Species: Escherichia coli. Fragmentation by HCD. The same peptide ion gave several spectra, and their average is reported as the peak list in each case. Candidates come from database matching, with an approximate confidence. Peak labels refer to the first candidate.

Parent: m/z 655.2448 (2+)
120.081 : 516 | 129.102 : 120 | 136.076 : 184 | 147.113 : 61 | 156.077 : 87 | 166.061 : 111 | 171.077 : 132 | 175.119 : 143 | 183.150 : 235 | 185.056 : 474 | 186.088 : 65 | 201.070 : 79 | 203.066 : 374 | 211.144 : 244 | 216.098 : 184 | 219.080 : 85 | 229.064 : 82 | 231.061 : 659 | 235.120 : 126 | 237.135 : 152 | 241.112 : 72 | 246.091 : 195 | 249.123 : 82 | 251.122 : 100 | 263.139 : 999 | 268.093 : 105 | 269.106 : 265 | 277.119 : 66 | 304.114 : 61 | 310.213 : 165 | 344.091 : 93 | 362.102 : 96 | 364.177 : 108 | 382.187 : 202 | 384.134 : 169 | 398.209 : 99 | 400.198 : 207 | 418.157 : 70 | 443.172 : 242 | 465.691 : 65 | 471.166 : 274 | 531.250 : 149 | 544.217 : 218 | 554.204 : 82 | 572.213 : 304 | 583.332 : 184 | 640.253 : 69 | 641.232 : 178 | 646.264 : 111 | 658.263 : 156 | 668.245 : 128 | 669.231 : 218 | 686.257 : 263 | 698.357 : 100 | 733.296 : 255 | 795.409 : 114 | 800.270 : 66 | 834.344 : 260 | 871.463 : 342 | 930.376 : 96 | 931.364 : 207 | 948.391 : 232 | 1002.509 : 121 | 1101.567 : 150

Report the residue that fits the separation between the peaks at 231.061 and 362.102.
Gap: 131.041 | Match: methionine (M) | Residue mass: 131.040

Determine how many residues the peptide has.
Length: 11 residues.

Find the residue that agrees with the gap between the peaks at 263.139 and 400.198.
A gap of 137.059 fits histidine (H), residue mass 137.059.

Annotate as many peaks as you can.
120.081: immonium F, 203.066: a2, 231.061: b2, 263.139: y2, 304.114: internal-TSD, 344.091: b3-H2O, 362.102: b3, 382.187: y3-H2O, 384.134: internal-DMH, 400.198: y3, 418.157: internal-NTSD, 465.691: y8-H2O++, 471.166: internal-SDMH, 646.264: y5, 733.296: y6, 834.344: y7, 930.376: y8-H2O, 931.364: y8-NH3, 948.391: y8

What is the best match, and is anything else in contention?
DDMNTSDMHPF - near certain, 99%

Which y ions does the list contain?
y2, y3, y5, y6, y7 and y8.

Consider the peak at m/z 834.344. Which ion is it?
For m/z 834.344, the assignment is y7: the last 7 residues (TSDMHPF), charge 1+.

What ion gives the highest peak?
m/z 263.139 is due to y2, that is, the last 2 residues (PF), charge 1+.

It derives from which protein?
Respiratory nitrate reductase 1 alpha chain (narG, P09152), residues 796 to 806 (not unique: other genes encoding it, 1).